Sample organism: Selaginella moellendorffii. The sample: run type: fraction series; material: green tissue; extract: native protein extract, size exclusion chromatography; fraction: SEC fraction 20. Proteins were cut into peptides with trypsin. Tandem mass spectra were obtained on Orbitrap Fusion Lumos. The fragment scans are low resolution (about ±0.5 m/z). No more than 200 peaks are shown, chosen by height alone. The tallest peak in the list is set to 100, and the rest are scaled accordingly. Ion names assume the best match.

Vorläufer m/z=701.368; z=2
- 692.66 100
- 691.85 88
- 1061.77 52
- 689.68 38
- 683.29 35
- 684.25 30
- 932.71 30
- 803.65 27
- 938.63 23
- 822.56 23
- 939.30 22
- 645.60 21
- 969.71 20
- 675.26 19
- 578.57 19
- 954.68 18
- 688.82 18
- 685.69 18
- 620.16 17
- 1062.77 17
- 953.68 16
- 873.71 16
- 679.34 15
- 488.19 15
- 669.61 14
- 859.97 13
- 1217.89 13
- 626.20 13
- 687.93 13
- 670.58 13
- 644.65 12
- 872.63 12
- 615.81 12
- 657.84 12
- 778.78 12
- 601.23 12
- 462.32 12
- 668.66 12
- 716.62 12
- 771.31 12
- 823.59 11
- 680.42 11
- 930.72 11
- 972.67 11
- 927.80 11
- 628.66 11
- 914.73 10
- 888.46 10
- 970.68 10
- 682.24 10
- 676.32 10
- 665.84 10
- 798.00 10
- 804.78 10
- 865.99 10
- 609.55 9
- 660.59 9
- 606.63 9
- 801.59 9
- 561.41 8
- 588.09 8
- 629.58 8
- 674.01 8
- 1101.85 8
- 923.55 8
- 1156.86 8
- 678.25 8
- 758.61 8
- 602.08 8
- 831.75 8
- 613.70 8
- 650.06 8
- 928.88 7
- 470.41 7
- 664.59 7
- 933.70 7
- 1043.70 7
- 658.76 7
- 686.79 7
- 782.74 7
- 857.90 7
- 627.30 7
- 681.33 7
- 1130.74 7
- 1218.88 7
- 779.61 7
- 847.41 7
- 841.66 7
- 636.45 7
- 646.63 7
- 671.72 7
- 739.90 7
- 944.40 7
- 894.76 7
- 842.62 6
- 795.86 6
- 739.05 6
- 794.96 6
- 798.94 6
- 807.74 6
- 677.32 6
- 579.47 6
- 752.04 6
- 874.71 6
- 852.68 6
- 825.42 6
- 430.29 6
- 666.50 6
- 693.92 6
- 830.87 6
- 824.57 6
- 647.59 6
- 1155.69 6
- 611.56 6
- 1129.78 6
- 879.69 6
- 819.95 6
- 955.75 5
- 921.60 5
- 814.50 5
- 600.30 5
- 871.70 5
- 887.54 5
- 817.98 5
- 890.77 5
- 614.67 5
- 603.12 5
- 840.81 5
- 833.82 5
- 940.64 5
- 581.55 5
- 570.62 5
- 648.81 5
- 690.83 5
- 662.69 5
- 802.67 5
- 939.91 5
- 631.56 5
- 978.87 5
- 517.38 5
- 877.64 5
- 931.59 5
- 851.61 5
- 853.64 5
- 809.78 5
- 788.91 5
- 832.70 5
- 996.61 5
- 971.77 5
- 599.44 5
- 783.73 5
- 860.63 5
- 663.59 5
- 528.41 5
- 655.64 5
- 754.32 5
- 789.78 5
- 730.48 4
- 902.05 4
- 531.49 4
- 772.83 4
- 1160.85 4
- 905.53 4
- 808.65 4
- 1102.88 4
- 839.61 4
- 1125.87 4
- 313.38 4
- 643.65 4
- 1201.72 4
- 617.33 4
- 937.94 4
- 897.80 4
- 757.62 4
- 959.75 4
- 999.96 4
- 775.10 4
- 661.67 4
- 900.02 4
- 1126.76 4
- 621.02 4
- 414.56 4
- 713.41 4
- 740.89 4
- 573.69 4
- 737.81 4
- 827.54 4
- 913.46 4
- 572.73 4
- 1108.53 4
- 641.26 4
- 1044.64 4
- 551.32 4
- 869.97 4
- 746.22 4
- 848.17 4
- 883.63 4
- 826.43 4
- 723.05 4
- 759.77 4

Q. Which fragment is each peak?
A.
- 716.62: y6
- 803.65: y7
- 932.71: y8
- 1061.77: y9
- 1217.89: y11
- 609.55: y11++
- 599.44: b6
- 801.59: b8
- 914.73: b9
- 692.66: p-H2O++
- 802.67: b8 isotope
- 804.78: y7 isotope
- 933.70: y8 isotope
- 1062.77: y9 isotope
- 1218.88: y11 isotope

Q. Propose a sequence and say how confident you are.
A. IAGVEESDIELAR
Match confidence: high, 99%